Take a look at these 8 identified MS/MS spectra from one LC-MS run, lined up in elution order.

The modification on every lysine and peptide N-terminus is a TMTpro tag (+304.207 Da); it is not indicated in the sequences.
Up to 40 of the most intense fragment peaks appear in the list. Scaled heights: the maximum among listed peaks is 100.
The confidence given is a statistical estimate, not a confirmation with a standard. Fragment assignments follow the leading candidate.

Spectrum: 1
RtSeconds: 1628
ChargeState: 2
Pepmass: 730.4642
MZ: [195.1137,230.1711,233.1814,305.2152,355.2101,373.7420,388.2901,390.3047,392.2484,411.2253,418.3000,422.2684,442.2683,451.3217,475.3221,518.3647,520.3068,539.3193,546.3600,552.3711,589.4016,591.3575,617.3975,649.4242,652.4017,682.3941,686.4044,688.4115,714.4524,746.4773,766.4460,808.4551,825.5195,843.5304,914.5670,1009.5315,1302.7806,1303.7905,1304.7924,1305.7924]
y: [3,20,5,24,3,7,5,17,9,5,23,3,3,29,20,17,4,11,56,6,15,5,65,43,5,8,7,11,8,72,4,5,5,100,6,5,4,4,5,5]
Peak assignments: 451.3217 (y1) | 552.3711 (y2) | 649.4242 (y3) | 746.4773 (y4) | 373.7420 (y4^2) | 843.5304 (y5) | 422.2684 (y5^2) | 914.5670 (y6) | 418.3000 (b1) | 475.3221 (b2) | 546.3600 (b3) | 617.3975 (b4) | 714.4524 (b5) | 825.5195 (y5-H2O) | 390.3047 (a1) | 518.3647 (a3) | 589.4016 (a4) | 195.1137 (int(PP)) | 305.2152 (cleaved tag)
Rank 1: LGAAPPPTK (near certain)
Error: +5.7 ppm
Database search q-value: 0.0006

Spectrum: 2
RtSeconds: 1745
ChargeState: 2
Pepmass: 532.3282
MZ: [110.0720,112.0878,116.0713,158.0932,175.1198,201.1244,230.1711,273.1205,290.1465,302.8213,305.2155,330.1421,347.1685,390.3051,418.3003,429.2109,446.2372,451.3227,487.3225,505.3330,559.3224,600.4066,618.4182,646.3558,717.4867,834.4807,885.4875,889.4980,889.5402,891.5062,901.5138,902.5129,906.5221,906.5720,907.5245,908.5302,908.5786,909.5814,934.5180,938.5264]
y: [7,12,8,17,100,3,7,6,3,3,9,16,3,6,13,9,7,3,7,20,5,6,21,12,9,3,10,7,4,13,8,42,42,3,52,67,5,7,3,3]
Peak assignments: 175.1198 (y1) | 290.1465 (y2) | 347.1685 (y3) | 446.2372 (y4) | 559.3224 (y5) | 646.3558 (y6) | 418.3003 (b1) | 505.3330 (b2) | 618.4182 (b3) | 717.4867 (b4) | 889.5402 (b6) | 158.0932 (y1-NH3) | 273.1205 (y2-NH3) | 330.1421 (y3-NH3) | 429.2109 (y4-NH3) | 487.3225 (b2-H2O) | 600.4066 (b3-H2O) | 390.3051 (a1) | 201.1244 (int(SL)) | 112.0878 (imm(R-NH3)) | 305.2155 (cleaved tag)
Rank 1: LSLVGDR (near certain)
Error: +5.7 ppm
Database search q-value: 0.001

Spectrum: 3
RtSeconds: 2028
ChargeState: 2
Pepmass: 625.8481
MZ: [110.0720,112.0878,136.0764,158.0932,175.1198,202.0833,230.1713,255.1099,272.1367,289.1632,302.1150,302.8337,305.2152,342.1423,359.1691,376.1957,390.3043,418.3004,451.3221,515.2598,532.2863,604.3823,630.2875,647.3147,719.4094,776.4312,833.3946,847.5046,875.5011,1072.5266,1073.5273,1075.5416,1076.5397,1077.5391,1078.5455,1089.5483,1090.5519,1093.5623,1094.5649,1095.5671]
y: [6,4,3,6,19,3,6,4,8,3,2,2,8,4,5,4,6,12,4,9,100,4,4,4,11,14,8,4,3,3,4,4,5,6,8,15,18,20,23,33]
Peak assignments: 175.1198 (y1) | 289.1632 (y2) | 376.1957 (y3) | 532.2863 (y5) | 647.3147 (y6) | 833.3946 (y7) | 418.3004 (b1) | 604.3823 (b2) | 719.4094 (b3) | 776.4312 (b4) | 875.5011 (b5) | 158.0932 (y1-NH3) | 272.1367 (y2-NH3) | 359.1691 (y3-NH3) | 515.2598 (y5-NH3) | 630.2875 (y6-NH3) | 390.3043 (a1) | 847.5046 (a5) | 202.0833 (int(SN)) | 302.1150 (int(WD)) | 112.0878 (imm(R-NH3)) | 305.2152 (cleaved tag)
Rank 1: LWDGVSNR (near certain)
Error: +6.1 ppm
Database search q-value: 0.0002

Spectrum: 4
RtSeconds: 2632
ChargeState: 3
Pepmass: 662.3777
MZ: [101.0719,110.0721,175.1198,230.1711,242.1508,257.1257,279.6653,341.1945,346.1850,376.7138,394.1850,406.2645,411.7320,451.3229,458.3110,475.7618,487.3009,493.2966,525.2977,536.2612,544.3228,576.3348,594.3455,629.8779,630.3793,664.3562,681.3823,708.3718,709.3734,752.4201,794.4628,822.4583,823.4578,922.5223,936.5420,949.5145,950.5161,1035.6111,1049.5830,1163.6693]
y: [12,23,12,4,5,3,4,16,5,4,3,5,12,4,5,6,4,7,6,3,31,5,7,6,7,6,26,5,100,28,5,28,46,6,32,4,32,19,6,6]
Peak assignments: 175.1198 (y1) | 487.3009 (y4) | 544.3228 (y5) | 681.3823 (y6) | 341.1945 (y6^2) | 752.4201 (y7) | 376.7138 (y7^2) | 823.4578 (y8) | 936.5420 (y9) | 1035.6111 (y10) | 1163.6693 (y11) | 406.2645 (b1) | 493.2966 (b2) | 594.3455 (b3) | 709.3734 (b4) | 822.4583 (b5) | 950.5161 (b6) | 1049.5830 (b7) | 664.3562 (y6-NH3) | 576.3348 (b3-H2O) | 794.4628 (a5) | 922.5223 (a6) | 242.1508 (int(LQ)) | 257.1257 (int(GAQ)) | 394.1850 (int(HGAQ)) | 101.0719 (imm(Q)) | 110.0721 (imm(H))
Rank 1: TSTDLQVLAAHGAQIR (near certain)
Error: +4.3 ppm
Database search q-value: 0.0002

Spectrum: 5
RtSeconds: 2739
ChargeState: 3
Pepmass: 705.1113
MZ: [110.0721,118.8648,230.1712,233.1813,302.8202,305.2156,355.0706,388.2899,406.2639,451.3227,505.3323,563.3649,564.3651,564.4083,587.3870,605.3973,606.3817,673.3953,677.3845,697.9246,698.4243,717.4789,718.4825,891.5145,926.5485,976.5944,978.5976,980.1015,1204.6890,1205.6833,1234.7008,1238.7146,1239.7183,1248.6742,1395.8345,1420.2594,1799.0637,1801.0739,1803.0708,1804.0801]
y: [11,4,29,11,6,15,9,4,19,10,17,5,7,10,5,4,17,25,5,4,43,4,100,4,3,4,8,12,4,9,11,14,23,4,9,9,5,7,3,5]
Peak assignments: 564.4083 (y2) | 718.4825 (y4) | 406.2639 (b1) | 505.3323 (b2) | 606.3817 (b3) | 1395.8345 (b7) | 698.4243 (b7^2) | 587.3870 (int(PGK)) | 677.3845 (int(KED)) | 305.2156 (cleaved tag)
Rank 1: TVTLKEDPGKI (near certain)
Error: +6.8 ppm
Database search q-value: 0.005

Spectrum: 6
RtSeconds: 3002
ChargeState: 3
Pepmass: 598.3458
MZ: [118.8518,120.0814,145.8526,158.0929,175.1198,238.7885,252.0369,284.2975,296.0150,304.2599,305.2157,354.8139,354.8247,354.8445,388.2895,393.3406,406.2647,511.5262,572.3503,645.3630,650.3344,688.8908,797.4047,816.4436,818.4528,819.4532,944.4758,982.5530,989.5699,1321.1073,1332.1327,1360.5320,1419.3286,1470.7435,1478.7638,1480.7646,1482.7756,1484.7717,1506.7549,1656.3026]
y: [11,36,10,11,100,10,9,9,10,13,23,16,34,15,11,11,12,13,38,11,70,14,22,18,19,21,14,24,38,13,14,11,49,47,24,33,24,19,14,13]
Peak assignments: 175.1198 (y1) | 572.3503 (y6^2) | 406.2647 (b1) | 650.3344 (b3) | 797.4047 (b4) | 944.4758 (b5) | 688.8908 (b6^2) | 158.0929 (y1-NH3) | 120.0814 (imm(F)) | 305.2157 (cleaved tag)
Rank 1: TEDFFKLER (near certain)
Error: +7.8 ppm
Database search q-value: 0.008

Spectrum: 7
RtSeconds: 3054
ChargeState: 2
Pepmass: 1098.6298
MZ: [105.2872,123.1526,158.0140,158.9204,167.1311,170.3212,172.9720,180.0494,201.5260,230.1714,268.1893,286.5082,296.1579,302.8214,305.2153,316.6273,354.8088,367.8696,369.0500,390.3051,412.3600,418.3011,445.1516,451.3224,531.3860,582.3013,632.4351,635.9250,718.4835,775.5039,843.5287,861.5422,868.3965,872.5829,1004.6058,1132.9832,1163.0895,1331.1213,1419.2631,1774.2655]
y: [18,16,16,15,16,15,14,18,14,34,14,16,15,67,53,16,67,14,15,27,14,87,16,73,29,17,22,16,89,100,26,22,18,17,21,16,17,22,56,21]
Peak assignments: 451.3224 (y1) | 718.4835 (y4) | 775.5039 (y5) | 1004.6058 (y7) | 418.3011 (b1) | 531.3860 (b2) | 632.4351 (b3) | 861.5422 (b5) | 843.5287 (b5-H2O) | 390.3051 (a1) | 305.2153 (cleaved tag)
Rank 1: LLTTQSEDTQGPGLK (near certain)
Error: +7.1 ppm
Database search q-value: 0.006

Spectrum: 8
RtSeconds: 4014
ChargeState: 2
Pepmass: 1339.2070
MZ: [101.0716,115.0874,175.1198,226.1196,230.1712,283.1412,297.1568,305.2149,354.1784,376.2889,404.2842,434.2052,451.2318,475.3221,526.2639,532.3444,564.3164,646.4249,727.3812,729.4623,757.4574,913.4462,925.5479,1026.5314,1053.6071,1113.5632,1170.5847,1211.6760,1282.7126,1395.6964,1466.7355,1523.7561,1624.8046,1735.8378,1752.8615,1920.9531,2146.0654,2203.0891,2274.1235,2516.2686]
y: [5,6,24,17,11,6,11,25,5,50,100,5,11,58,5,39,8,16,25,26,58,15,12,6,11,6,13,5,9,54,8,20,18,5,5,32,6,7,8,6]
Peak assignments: 175.1198 (y1) | 451.2318 (y3) | 564.3164 (y4) | 727.3812 (y5) | 913.4462 (y7) | 1026.5314 (y8) | 1113.5632 (y9) | 1170.5847 (y10) | 1395.6964 (y12) | 1466.7355 (y13) | 1523.7561 (y14) | 1624.8046 (y15) | 1752.8615 (y16) | 1920.9531 (y18) | 2146.0654 (y20) | 2203.0891 (y21) | 2274.1235 (y22) | 404.2842 (b1) | 475.3221 (b2) | 532.3444 (b3) | 757.4574 (b5) | 925.5479 (b7) | 1053.6071 (b8) | 1211.6760 (b10) | 1282.7126 (b11) | 434.2052 (y3-NH3) | 1735.8378 (y16-NH3) | 376.2889 (a1) | 729.4623 (a5) | 226.1196 (int(PQ)) | 283.1412 (int(GPQ)) | 297.1568 (int(QPA)) | 354.1784 (int(AGPQ)) | 526.2639 (int(PAQTGA)) | 101.0716 (imm(Q)) | 305.2149 (cleaved tag)
Rank 1: VAGPQPAQTGAPQGSLGEYLFER (near certain)
Error: +6.1 ppm
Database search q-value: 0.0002

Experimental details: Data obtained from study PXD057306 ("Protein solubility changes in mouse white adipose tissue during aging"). Source organism: Mus musculus. The digestion used trypsin. Instrument: Q Exactive HF; fragmentation: HCD.